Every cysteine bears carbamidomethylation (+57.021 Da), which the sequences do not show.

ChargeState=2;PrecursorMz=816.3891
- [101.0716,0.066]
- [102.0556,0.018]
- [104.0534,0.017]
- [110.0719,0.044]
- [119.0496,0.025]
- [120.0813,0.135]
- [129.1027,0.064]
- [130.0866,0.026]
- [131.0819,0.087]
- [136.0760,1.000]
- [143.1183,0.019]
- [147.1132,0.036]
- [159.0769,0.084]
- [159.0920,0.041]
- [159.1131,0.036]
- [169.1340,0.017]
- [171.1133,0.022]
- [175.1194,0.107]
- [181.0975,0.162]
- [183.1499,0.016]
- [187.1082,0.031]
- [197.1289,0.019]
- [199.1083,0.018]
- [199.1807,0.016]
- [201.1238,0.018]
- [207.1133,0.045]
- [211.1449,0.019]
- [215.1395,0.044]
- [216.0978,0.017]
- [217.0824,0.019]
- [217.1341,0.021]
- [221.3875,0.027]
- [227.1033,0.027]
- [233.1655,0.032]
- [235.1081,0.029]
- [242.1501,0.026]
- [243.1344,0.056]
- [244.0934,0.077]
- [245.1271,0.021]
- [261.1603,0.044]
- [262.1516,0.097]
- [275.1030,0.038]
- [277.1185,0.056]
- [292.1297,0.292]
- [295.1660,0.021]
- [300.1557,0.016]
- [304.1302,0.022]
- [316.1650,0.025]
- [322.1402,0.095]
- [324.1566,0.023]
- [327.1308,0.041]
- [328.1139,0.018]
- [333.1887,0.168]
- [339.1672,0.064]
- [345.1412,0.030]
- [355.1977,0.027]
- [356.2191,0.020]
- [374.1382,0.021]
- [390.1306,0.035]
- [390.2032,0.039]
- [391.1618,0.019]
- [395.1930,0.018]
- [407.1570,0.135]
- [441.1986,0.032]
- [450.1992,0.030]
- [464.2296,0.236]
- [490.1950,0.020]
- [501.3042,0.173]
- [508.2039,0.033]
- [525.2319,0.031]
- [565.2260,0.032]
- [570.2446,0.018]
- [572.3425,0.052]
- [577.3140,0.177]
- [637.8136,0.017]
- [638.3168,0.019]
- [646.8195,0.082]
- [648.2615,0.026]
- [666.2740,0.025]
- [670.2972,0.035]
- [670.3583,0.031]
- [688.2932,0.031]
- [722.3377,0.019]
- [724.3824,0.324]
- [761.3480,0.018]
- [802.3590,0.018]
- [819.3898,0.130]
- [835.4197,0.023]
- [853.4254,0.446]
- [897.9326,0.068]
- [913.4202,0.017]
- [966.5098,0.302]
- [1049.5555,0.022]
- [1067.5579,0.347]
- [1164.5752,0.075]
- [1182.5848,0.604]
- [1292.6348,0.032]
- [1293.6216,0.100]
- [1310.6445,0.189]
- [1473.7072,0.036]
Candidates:
- SAYQDTLEFLMASR (very high)
PTMs: none; Formula: C71H110N18O24S; Theoretical neutral mass: 1630.7661 Da; Precursor mass error: -1.5 ppm; Share of listed intensity explained: 78%; Backbone bonds with an ion: 12 of 13; Protein's organism: Homo sapiens; Neutral mass: 1630.764 Da
Fragment ions: 175.1194 = y1; 262.1516 = y2; 333.1887 = y3; 464.2296 = y4; 577.3140 = y5; 724.3824 = y6; 853.4254 = y7; 966.5098 = y8; 1067.5579 = y9; 1182.5848 = y10; 1310.6445 = y11; 1473.7072 = y12; 159.0769 = b2; 322.1402 = b3; 450.1992 = b4; 565.2260 = b5; 666.2740 = b6; 245.1271 = y2-NH3; 316.1650 = y3-NH3; 835.4197 = y7-H2O; 1049.5555 = y9-H2O; 1164.5752 = y10-H2O; 1292.6348 = y11-H2O; 1293.6216 = y11-NH3; 646.8195 = y11-H2O(2+); 304.1302 = b3-H2O; 648.2615 = b6-H2O; 761.3480 = b7-H2O; 131.0819 = a2; 197.1289 = int TL-H2O; 207.1133 = int AY-CO; 215.1395 = int TL; 216.0978 = int QD-CO; 217.0824 = int DT; 233.1655 = int FL-CO; 235.1081 = int AY; 243.1344 = int LE; 244.0934 = int QD; 261.1603 = int FL; 277.1185 = int EF; 292.1297 = int YQ; 327.1308 = int QDT-H2O; 345.1412 = int QDT; 390.2032 = int LEF; 407.1570 = int YQD; 508.2039 = int YQDT; 101.0716 = immonium Q; 102.0556 = immonium E; 104.0534 = immonium M; 120.0813 = immonium F; 136.0760 = immonium Y

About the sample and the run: Organism(s): Homo sapiens. Sample conditions: material: bladder tissue; method: LC-MS/MS, Q Exactive HF. Peptide fragmentation: HCD.